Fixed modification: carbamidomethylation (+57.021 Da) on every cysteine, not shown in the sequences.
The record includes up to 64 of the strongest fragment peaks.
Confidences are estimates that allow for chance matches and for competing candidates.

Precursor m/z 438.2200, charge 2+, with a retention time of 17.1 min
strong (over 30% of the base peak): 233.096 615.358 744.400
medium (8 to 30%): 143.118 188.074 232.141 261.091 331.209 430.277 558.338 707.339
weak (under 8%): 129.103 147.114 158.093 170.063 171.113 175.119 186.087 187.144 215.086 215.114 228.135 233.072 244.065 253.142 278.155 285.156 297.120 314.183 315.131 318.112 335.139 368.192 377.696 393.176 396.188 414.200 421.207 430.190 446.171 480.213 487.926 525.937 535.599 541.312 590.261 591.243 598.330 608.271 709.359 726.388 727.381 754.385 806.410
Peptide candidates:
- MEGQVVGR - 90%
Molecular formula: C35H62N12O12S
Error: -8.7 ppm
Bond coverage: 7 of 7
Species: Homo sapiens
Fragment assignments:
158.09,y1-NH3
175.12,y1
186.09,GQ internal
215.11,y2-NH3
228.14,QV internal
232.14,y2
233.10,a2
261.09,b2
285.16,GQV internal
297.12,EGQ-H2O internal
314.18,y3-NH3
315.13,EGQ internal
318.11,b3
331.21,y3
414.20,EGQV internal
430.28,y4
446.17,b4
541.31,y5-NH3
558.34,y5
598.33,y6-NH3
615.36,y6
726.39,y7-H2O
727.38,y7-NH3
744.40,y7

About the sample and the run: Taxon: Homo sapiens. Proteolysis was carried out with trypsin. Fragmentation was carried out by HCD.